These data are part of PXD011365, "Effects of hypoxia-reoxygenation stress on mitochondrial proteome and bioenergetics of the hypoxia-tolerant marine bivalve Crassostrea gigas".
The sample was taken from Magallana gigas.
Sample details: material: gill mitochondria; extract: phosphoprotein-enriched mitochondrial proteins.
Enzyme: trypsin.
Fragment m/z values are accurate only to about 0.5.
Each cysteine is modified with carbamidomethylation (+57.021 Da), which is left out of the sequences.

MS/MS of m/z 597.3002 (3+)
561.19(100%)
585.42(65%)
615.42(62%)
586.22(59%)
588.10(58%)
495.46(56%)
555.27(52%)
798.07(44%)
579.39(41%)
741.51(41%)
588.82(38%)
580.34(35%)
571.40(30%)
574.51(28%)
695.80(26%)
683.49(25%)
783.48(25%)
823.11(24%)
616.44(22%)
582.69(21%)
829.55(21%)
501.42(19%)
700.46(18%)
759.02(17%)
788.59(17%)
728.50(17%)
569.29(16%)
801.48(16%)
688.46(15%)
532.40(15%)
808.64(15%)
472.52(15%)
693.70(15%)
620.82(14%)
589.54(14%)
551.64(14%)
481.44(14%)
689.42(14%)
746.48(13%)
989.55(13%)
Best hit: EKDEWICTLNNIVR
Reliability: 0.99
Modifications: only the fixed ones | Molecular formula: C77H124N22O25S | Mass error: -2.3 ppm | Intensity explained: 32%
Peak identities: b7++ 481.44, y8++ 495.46, y4 501.42, b9++ 588.10, y5 615.42, y5 M+1 616.44, b5 688.46, y6 728.50, b12++ 759.02, b6-H2O 783.48, b6 801.48, b13++ 808.64, y7 829.55, y8 989.55